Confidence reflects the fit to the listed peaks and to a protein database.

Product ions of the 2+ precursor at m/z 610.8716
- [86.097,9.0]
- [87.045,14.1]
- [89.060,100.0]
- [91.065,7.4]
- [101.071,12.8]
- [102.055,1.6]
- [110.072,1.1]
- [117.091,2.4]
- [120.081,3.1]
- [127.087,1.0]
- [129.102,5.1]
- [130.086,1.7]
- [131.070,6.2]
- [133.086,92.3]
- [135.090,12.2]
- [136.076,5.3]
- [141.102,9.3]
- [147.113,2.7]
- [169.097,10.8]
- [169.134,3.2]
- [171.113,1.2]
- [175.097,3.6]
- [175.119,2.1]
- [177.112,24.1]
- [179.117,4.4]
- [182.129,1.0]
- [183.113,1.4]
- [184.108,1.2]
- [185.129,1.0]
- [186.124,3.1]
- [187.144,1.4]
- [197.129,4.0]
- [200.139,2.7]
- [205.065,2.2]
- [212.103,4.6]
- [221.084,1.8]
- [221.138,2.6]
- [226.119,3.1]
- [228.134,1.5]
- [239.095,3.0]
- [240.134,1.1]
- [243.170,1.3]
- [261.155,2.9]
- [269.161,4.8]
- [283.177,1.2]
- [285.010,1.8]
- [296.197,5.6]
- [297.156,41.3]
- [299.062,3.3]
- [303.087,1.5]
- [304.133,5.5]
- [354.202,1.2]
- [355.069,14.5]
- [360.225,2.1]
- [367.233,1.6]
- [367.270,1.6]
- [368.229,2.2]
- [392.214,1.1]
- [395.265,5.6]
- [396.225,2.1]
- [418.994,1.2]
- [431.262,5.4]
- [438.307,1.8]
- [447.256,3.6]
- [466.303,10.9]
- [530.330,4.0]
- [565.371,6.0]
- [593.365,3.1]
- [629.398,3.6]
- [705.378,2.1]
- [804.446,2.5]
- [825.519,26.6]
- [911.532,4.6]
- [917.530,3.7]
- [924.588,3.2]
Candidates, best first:
1. [Delta:H(2)C(2)]-AAQVPVVVAVNK, 90%
Modified residues: an acetaldehyde adduct on the N-terminus
Monoisotopic mass: 1219.7289 Da
Error: -0.2 ppm
Bond coverage: 9 of 11
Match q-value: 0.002
Matched peaks: 101.071 Imm-Q; 129.102 y1-H2O; 130.086 y1-NH3; 141.102 a2; 147.113 y1; 169.097 b2; 261.155 y2; 269.161 a3; 296.197 int(VPV); 297.156 b3; 360.225 y3; 368.229 a4; 395.265 int(VPVV); 396.225 b4; 431.262 y4; 466.303 int(PVVVA); 530.330 y5; 565.371 int(PVVVAV); 629.398 y6; 825.519 y8; 924.588 y9

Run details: The proteins underwent trypsin digestion. Measured on Q Exactive. Peaks come from MaxQuant's processed lists, in which most multiply charged fragments are given as 1+.